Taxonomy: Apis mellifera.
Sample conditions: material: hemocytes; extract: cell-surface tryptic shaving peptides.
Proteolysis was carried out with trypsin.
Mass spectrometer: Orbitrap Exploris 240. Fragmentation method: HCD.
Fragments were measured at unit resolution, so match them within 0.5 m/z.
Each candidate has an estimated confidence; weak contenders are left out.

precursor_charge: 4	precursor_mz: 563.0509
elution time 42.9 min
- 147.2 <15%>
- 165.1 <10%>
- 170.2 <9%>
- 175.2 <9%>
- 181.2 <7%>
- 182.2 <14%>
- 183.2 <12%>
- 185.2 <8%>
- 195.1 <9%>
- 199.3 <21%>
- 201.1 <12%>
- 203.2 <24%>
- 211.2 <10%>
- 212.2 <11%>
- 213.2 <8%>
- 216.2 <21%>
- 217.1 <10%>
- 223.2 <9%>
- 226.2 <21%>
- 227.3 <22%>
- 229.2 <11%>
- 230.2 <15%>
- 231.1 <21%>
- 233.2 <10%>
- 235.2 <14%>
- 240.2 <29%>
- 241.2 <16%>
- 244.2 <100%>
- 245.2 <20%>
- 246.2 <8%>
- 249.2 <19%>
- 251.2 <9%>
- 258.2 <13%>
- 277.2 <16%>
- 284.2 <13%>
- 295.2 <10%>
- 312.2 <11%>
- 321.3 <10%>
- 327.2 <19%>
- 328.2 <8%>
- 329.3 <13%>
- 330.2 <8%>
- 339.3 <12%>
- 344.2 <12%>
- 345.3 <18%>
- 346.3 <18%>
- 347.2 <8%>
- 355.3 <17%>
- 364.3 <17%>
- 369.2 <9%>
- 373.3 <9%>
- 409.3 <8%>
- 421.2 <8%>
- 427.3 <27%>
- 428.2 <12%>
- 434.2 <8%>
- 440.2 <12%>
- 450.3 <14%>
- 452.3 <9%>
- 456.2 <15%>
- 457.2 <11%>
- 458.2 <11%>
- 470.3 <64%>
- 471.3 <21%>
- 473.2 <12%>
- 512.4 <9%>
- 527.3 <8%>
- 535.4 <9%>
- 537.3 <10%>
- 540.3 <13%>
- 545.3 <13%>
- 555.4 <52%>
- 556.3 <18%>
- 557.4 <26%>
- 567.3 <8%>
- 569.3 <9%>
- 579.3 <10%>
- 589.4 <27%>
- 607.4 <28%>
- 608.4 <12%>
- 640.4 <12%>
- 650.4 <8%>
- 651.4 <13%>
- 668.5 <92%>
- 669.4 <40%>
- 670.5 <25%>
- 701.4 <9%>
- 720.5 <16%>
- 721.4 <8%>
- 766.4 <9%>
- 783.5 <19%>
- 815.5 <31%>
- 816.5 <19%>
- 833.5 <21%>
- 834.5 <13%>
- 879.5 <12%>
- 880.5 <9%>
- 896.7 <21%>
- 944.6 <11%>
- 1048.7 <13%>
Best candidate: KPLTDIFEQESQLIHPEPK
Match probability: 99%
Modifications: none; Calculated mass: 2248.1739 Da; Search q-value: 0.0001; Protein's organism: Apis mellifera; Neutral mass: 2248.174 Da; Residues whose order the peaks leave open: K1-P2, T4-D5, Q9-E10, S11-Q12
Ions assigned: 147.2 [y1], 170.2 [b3++], 226.2 [b2], 244.2 [y2], 321.3 [b3-H2O], 339.3 [b3], 355.3 [y3-H2O], 373.3 [y3], 452.3 [y4-H2O], 470.3 [y4], 471.3 [y4 13C], 555.4 [b5], 556.3 [b5 13C], 589.4 [y10++ or y5-H2O], 607.4 [y5], 608.4 [y5 13C], 668.5 [b6], 669.4 [b6 13C], 720.5 [y6], 721.4 [y6 13C], 815.5 [b7], 833.5 [y7], 834.5 [y7 13C], 944.6 [b8], 1048.7 [y9]